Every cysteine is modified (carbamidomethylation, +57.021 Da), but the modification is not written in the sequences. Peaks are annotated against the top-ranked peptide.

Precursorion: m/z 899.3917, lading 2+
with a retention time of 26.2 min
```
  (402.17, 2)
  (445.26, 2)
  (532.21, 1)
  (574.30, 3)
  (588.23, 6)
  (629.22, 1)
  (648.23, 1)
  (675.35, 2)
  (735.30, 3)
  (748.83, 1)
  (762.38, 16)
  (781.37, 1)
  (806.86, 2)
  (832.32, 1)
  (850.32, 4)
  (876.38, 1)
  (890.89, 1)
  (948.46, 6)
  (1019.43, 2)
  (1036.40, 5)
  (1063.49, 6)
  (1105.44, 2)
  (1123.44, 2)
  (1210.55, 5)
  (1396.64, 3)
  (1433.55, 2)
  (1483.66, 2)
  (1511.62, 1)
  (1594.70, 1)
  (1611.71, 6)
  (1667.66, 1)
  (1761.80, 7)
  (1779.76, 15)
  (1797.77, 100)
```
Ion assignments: y4+ 445.26 | y5+ 574.30 | y6+ 675.35 | y7+ 762.38 | y8+ 948.46 | y9+ 1063.49 | y10+ 1210.55 | y13+ 1483.66 | y14+ 1611.71 | b4+ 402.17 | b6+ 588.23 | b7+ 735.30 | b8+ 850.32 | b9+ 1036.40 | b10+ 1123.44 | y14-NH3+ 1594.70 | b8-H2O+ 832.32 | b10-H2O+ 1105.44 | prec-NH3++ 890.89 | prec+ 1797.77
Top hit: ADQSGEFDWSTENVGR
Assignment confidence: 99%
Mods: none | Formula: C75H108N22O30 | Monoisotopic mass: 1796.7602 Da | Precursor mass error: +4.8 ppm | Matched intensity: 81% | Bond coverage: 10 of 15 | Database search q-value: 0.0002 | Neutral mass: 1796.769 Da | Termini: one end was not made by the enzyme | Order not shown by the fragments: A1-D2, G5-E6, N13-R16

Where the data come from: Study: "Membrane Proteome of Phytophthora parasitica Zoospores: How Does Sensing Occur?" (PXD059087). This one is from Phytophthora nicotianae. Flagella and cell bodies separated, membrane proteins enriched (Mem-PER kit), SDS-PAGE gel bands trypsin-digested, C18 desalted; nanoElute C18 Aurora column, timsTOF Pro, positive DDA-PASEF, PEAKS label-free quantification. Conditions of this sample: material: zoospore flagella membrane fraction; time: zoospore stage; medium: V8 liquid medium, then 2% water agar for 7 days, zoospores released in water; extract: membrane-enriched (Mem-PER), SDS-PAGE gel band in-gel tryptic digest. Proteolytic enzyme: trypsin. Acquisition was done on timsTOF Pro.